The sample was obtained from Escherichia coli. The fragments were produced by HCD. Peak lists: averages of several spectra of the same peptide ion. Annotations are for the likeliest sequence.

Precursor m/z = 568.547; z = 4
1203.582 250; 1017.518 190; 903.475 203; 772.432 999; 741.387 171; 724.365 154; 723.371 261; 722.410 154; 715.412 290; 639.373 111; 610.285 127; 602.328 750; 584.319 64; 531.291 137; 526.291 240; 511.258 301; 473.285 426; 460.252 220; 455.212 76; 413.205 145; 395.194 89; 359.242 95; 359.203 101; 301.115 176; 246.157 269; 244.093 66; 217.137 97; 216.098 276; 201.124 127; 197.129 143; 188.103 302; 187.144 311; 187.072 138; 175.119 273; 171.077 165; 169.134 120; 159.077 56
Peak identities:
159.08  int GE-CO
169.13  int PV-CO
175.12  y(1)
187.07  int GE
188.10  a(2)
197.13  int PV
216.10  b(2)
244.09  int EN
246.16  y(2)
301.12  int GEN
359.24  y(3)
395.19  b(4)-NH3
413.21  int PVSE
473.29  y(4)
526.29  int PVSEL
584.32  y(5)-H2O
602.33  y(5)
610.29  b(6)-H2O
639.37  int PVSELI
715.41  y(6)
723.37  b(7)-H2O
724.37  b(7)-H2O isotope
741.39  b(7)
772.43  y(7)
903.48  y(8)
1017.52  y(9)
1203.58  y(11)
Proposed peptides:
1. NTPVSELITLGENMGLENLAR, 99%
Share of listed intensity explained: 79%; Bonds covered: 12 of 20; Protein: Transcription termination factor Rho (rho, P0AG30); Taxon: Escherichia coli